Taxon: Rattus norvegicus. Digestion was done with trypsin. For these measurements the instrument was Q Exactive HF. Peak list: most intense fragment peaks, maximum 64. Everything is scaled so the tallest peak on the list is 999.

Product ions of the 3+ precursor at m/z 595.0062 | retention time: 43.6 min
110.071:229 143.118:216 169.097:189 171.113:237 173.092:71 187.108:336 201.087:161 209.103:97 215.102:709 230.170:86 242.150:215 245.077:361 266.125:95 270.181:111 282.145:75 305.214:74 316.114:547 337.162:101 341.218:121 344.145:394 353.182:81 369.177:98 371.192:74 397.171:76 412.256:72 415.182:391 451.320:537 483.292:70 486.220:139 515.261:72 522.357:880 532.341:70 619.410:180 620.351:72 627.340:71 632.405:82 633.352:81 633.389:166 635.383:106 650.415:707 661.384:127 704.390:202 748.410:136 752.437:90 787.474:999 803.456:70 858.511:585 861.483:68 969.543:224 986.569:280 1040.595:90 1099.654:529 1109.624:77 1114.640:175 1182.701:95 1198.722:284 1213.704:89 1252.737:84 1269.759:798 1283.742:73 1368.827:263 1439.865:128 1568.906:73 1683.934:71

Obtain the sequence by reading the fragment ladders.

The precursor ion (m/z 595.0062, charge 3+) has a neutral mass of 1781.997 Da.

In the y series, reading runs from the C-terminus and begins at water plus a proton (19.018):
y1 451.320: +432.302 = K(+304.21)
y2 522.357: +71.037 = A
y3 650.415: +128.058 = Q
y4 787.474: +137.059 = H
y5 858.511: +71.037 = A
y6 986.569: +128.058 = Q
y7 1099.654: +113.085 = L/I
y8 1198.722: +99.068 = V
y9 1269.759: +71.037 = A
y10 1368.827: +99.068 = V
y11 1439.865: +71.038 = A
y12 1568.906: +129.041 = E
y13 1683.934: +115.028 = D
Last y ion to whole peptide (MH+): 99.07 = V

Start at 1.007 (a proton) and follow the b series from the N-terminus:
b2 215.102: +214.095 = a gap (could be D + V, in either order)
b3 344.145: +129.043 = E
b4 415.182: +71.037 = A

Match = VDEAVAVLQAHQAK[TMTpro], mass (calc.) = 1781.996 Da. The ladders do not distinguish L from I.

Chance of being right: 0.99
Annotated peaks: 787.474 -> y4 | 522.357 -> y2 | 1269.759 -> y9 | 215.102 -> b2 | 650.415 -> y3 | 858.511 -> y5 | 316.114 -> int(DEA) | 451.320 -> y1 | 1099.654 -> y7 | 344.145 -> b3 | 415.182 -> b4 | 245.077 -> int(DE) | 187.108 -> a2 | 1198.722 -> y8 | 986.569 -> y6 | 1368.827 -> y10 | 171.113 -> int(AV) | 110.071 -> imm. H | 969.543 -> y6-NH3 | 143.118 -> int(AV-CO) | 242.150 -> int(LQ) | 633.389 -> y3-NH3 | 201.087 -> int(EA) | 1439.865 -> y11 | 341.218 -> int(VLQ) | 270.181 -> int(VAV) | 635.383 -> y9^2 | 337.162 -> int(QAH) | 209.103 -> int(AH) | 266.125 -> int(HQ) | 1252.737 -> y9-NH3 | 632.405 -> y3-H2O | 397.171 -> b4-H2O | 305.214 -> tag ion | 371.192 -> int(EAVA) | 1568.906 -> y12 | 412.256 -> int(AVLQ) | 1683.934 -> y13 | 173.092 -> int(EA-CO)